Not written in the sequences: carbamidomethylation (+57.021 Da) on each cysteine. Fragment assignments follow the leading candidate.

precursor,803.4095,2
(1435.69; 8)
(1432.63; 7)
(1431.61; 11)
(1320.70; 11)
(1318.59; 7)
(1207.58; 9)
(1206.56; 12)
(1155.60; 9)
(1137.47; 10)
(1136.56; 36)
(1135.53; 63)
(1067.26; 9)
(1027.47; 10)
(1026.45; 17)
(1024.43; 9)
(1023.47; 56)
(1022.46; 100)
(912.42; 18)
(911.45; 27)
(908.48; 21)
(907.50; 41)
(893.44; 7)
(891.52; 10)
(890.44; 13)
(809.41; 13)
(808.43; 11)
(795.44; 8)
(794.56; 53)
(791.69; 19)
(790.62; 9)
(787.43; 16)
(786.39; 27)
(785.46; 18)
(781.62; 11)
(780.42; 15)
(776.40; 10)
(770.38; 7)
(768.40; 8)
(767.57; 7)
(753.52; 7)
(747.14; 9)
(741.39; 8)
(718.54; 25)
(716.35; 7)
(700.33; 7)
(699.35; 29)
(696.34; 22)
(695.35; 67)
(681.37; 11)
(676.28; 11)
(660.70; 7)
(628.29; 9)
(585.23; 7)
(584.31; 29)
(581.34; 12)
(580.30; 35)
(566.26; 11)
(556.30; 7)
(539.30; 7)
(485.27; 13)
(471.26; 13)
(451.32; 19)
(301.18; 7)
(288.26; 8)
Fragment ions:
y2 288.26
y3 451.32
b6 471.26
a7 556.30
b7-H2O 566.26
y4 580.30
y4 13C 581.34
b7 584.31
b7 13C 585.23
y12++ 660.70
b8-H2O 681.37
y5 695.35
y5 13C 696.34
b8 699.35
b8 13C 700.33
y13++ 718.54
a9 770.38
b9-H2O 780.42
p-H2O++ 794.56
y6 808.43
y7-NH3 890.44
b10-H2O 893.44
y7 907.50
y7 13C 908.48
b10 911.45
b10 13C 912.42
y8 1022.46
y8 13C 1023.47
b11 1026.45
b11 13C 1027.47
y9 1135.53
y9 13C 1136.56
b12 1155.60
y10 1206.56
y10 13C 1207.58
b13 1318.59
y12 1320.70
b14 1431.61
b14 13C 1432.63
y13 1435.69
Plausible peptides:
1. AVDGGALDVLDEYIR (0.99)
Theoretical neutral mass: 1604.8046 Da | Precursor error: -0.1 ppm | Explained intensity: 77% | Bonds covered: 12 of 14 | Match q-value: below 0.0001 | Order not fixed by the main ion series: A1-V2

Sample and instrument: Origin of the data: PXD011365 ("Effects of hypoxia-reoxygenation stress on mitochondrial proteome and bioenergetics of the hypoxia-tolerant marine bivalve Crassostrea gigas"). The sample originates from Magallana gigas. Conditions of this sample: material: gill mitochondria; extract: phosphoprotein-enriched mitochondrial proteins. Digest: trypsin. Fragment masses are of low resolution, good to about 0.5 m/z.